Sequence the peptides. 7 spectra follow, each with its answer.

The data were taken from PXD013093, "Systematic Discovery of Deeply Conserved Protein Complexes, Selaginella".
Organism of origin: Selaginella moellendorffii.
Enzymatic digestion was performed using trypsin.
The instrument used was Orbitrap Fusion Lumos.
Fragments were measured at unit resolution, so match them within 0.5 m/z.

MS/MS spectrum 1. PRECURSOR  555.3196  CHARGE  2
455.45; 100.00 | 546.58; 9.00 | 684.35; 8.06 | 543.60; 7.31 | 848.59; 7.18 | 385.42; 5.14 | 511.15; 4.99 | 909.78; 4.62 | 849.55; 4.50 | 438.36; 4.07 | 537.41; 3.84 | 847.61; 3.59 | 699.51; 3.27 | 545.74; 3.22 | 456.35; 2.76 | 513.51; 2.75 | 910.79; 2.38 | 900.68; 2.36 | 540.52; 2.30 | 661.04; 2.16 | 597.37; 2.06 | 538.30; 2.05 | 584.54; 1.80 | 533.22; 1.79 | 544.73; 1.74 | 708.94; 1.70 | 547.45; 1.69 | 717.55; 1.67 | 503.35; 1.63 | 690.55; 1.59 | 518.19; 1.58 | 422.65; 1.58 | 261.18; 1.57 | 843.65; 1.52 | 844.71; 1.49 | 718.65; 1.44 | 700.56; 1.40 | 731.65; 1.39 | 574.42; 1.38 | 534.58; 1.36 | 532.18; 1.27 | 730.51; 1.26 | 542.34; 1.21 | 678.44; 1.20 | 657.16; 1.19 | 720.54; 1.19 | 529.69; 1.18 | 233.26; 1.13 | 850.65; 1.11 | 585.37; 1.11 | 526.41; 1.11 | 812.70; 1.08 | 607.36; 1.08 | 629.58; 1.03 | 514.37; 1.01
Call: SLPLDAPAGIR, 0.95
Elemental formula: C49H84N14O15; Calculated monoisotopic mass: 1108.6241 Da; Neutral mass: 1108.625 Da; Residues whose order the peaks leave open: S1-L2, P3-L4, D5-A6, P7-R11
Peak labels: 455.45 [y(9)²⁺], 513.51 [y(5)], 514.37 [y(5) M+1], 546.58 [parent-H2O²⁺], 597.37 [b(6)], 699.51 [y(7)], 700.56 [y(7) M+1], 909.78 [y(9)], 910.79 [y(9) M+1]

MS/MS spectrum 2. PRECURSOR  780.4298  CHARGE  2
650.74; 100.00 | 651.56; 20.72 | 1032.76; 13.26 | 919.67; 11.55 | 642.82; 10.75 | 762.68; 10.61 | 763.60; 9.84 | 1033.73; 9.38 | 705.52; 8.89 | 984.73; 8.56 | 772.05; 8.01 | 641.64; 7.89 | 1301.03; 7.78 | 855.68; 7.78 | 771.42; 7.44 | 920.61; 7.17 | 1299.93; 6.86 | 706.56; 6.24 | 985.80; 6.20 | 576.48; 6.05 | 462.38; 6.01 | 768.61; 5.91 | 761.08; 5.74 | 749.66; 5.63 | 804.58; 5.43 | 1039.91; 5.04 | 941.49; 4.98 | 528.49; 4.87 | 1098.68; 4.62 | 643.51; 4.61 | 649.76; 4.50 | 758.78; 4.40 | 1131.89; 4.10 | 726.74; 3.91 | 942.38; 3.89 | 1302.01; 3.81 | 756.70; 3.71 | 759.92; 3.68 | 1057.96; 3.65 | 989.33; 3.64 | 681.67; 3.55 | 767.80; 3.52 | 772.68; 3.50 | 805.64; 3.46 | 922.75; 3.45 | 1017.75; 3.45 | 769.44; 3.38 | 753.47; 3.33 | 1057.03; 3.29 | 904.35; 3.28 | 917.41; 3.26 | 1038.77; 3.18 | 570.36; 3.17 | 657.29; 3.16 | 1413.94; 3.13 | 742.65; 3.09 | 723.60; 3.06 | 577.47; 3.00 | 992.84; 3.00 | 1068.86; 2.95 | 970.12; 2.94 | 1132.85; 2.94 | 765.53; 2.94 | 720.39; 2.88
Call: IFPAVLDVENPAFK, 0.99
Elemental formula: C75H114N16O20; Calculated monoisotopic mass: 1558.8395 Da; Neutral mass: 1558.845 Da; Residues whose order the peaks leave open: I1-F2, P3-A4, P11-F13
Peak labels: 462.38 [y(4)], 528.49 [b(5)], 576.48 [y(5)], 577.47 [y(5) M+1], 641.64 [b(6)], 650.74 [y(12)²⁺], 705.52 [y(6)], 756.70 [b(7)], 804.58 [y(7)], 805.64 [y(7) M+1], 855.68 [b(8)], 919.67 [y(8)], 920.61 [y(8) M+1], 984.73 [b(9)], 985.80 [b(9) M+1], 1032.76 [y(9)], 1033.73 [y(9) M+1], 1098.68 [b(10)], 1131.89 [y(10)], 1132.85 [y(10) M+1], 1299.93 [y(12)], 1413.94 [b(13)]

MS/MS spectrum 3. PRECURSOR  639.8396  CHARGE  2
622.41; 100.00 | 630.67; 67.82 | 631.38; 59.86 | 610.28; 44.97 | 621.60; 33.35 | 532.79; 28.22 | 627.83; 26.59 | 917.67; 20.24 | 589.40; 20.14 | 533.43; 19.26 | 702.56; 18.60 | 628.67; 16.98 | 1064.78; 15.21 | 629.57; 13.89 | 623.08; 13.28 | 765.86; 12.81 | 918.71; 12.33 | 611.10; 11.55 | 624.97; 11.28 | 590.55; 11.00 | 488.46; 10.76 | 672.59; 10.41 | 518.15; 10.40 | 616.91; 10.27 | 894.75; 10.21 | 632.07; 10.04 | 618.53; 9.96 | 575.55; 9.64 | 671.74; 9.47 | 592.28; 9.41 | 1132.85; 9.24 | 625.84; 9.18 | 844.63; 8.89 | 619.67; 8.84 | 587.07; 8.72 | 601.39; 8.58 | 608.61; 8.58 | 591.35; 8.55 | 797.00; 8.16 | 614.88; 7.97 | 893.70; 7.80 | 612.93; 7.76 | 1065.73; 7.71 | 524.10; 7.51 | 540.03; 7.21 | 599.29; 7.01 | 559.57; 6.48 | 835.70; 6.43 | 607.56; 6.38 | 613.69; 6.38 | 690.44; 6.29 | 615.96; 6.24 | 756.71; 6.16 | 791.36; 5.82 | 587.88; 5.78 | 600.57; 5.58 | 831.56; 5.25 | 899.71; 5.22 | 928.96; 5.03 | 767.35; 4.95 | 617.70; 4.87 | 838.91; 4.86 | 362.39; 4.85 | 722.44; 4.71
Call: TIM[+15.9949]SQLTGQGVK, 0.99
Elemental formula: C53H95N15O19S; Calculated monoisotopic mass: 1277.6649 Da; Neutral mass: 1277.665 Da; Residues whose order the peaks leave open: T1-I2, S4-Q5, G8-V11
Peak labels: 362.39 [b(3)], 488.46 [y(5)], 589.40 [y(6)], 630.67 [parent-H2O²⁺], 690.44 [b(6)], 702.56 [y(7)], 831.56 [b(8)-NH3], 899.71 [y(9)-H2O], 917.67 [y(9)], 918.71 [y(9) M+1], 1064.78 [y(10)], 1065.73 [y(10) M+1], 1132.85 [b(11)]

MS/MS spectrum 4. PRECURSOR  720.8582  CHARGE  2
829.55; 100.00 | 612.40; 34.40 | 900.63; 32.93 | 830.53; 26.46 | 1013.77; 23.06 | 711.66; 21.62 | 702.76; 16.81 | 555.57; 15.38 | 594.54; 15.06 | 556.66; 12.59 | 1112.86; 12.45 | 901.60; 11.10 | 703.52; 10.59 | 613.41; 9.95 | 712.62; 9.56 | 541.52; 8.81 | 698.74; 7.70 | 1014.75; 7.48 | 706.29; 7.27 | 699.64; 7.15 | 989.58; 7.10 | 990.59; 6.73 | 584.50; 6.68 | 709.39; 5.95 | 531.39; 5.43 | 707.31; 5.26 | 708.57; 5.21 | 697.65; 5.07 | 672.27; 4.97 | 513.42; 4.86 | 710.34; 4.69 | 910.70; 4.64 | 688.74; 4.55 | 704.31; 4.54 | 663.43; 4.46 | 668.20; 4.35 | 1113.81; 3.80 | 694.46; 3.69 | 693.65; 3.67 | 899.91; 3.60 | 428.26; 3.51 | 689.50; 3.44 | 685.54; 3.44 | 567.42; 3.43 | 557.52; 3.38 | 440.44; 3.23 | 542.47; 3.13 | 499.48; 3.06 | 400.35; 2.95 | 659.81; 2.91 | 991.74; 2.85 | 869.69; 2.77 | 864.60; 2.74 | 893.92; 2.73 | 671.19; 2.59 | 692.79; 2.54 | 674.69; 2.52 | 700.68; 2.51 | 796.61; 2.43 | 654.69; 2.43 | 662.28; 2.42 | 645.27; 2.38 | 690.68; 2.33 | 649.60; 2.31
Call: GDGVVLAPSNPSDGR, 0.99
Elemental formula: C59H97N19O23; Calculated monoisotopic mass: 1439.7005 Da; Neutral mass: 1439.702 Da; Residues whose order the peaks leave open: G1-V4, P8-S9, P11-R15
Peak labels: 400.35 [a(5)], 428.26 [b(5)], 531.39 [y(5)], 541.52 [b(6)], 542.47 [b(6) M+1], 594.54 [b(7)-H2O], 612.40 [b(7)], 613.41 [b(7) M+1], 796.61 [b(9)], 829.55 [y(8)], 830.53 [y(8) M+1], 900.63 [y(9)], 901.60 [y(9) M+1], 910.70 [b(10)], 989.58 [b(11)-H2O], 1013.77 [y(10)], 1014.75 [y(10) M+1], 1112.86 [y(11)], 1113.81 [y(11) M+1]

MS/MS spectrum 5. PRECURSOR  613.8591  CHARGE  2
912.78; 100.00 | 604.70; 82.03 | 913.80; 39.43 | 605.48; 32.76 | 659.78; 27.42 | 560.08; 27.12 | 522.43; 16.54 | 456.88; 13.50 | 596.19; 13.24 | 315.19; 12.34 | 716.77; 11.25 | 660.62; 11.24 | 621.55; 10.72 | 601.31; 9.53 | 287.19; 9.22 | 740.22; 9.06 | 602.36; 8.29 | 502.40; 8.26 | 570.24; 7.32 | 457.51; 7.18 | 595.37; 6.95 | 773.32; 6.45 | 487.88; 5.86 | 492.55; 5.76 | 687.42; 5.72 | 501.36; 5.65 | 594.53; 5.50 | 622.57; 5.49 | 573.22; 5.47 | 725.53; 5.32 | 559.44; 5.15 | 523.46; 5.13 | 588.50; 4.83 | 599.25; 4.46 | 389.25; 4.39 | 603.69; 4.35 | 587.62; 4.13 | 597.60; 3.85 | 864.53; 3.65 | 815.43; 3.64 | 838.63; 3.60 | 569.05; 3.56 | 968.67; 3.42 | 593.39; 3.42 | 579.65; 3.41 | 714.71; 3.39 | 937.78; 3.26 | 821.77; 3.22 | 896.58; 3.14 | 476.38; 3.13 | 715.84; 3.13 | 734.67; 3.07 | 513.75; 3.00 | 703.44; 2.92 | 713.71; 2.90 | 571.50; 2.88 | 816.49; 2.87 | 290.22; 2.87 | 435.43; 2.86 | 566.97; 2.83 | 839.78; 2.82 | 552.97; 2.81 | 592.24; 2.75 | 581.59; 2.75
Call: SGGLPTVLLVDR, 0.99
Elemental formula: C54H95N15O17; Calculated monoisotopic mass: 1225.7030 Da; Neutral mass: 1225.704 Da; Residues whose order the peaks leave open: S1-L4, P5-L8, D11-R12
Peak labels: 287.19 [a(4)], 290.22 [y(2)], 315.19 [b(4)], 389.25 [y(3)], 456.88 [y(8)²⁺], 502.40 [y(4)], 594.53 [b(7)-H2O], 604.70 [parent-H2O²⁺], 725.53 [b(8)], 838.63 [b(9)], 912.78 [y(8)], 913.80 [y(8) M+1], 937.78 [b(10)]

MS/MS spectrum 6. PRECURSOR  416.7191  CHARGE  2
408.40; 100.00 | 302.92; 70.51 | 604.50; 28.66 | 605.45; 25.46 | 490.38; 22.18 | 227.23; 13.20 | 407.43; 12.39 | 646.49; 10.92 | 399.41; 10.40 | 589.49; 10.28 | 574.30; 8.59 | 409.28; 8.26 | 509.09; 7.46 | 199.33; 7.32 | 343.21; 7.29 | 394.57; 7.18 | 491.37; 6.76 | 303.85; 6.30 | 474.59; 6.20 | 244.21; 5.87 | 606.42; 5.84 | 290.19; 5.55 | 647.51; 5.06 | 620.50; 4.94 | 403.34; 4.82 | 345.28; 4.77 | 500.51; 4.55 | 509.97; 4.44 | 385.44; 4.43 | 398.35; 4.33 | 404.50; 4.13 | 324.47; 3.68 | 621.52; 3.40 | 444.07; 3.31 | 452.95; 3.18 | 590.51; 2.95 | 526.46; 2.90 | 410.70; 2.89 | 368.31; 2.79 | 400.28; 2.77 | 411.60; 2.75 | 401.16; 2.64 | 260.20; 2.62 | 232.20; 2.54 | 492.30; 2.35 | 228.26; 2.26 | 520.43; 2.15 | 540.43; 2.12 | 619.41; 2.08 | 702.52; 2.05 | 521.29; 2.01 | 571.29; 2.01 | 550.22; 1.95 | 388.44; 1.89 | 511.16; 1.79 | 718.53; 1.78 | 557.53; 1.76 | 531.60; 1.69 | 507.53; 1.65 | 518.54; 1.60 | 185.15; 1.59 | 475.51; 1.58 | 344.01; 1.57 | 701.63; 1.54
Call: WGVSLDR, 0.95
Elemental formula: C37H57N11O11; Calculated monoisotopic mass: 831.4239 Da; Neutral mass: 831.424 Da; Residues whose order the peaks leave open: D6-R7
Peak labels: 227.23 [b(2)-NH3], 244.21 [b(2)], 290.19 [y(2)], 343.21 [b(3)], 403.34 [y(3)], 490.38 [y(4)], 491.37 [y(4) M+1], 589.49 [y(5)], 590.51 [y(5) M+1], 646.49 [y(6)], 647.51 [y(6) M+1]

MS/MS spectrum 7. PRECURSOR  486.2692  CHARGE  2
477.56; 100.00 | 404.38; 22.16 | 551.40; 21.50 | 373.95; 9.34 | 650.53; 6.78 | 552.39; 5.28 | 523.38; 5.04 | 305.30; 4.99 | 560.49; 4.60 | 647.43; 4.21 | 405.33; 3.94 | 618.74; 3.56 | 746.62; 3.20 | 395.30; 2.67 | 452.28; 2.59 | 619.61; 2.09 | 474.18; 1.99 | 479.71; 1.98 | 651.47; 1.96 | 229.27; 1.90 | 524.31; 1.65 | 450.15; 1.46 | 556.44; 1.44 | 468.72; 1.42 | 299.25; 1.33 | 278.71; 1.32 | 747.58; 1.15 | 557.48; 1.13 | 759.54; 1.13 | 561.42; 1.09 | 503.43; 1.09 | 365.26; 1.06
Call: QPWGVVSAK, 0.99
Elemental formula: C45H70N12O12; Calculated monoisotopic mass: 970.5236 Da; Neutral mass: 970.524 Da; Residues whose order the peaks leave open: Q1-P2, G4-V5, S7-K9
Peak labels: 305.30 [y(3)], 373.95 [y(7)²⁺], 395.30 [b(3)-NH3], 404.38 [y(4)], 405.33 [y(4) M+1], 452.28 [b(4)-NH3], 477.56 [parent-H2O²⁺], 551.40 [b(5)-NH3], 552.39 [b(5)-NH3 M+1], 560.49 [y(6)], 561.42 [y(6) M+1], 650.53 [b(6)-NH3], 651.47 [b(6)-NH3 M+1], 746.62 [y(7)], 747.58 [y(7) M+1]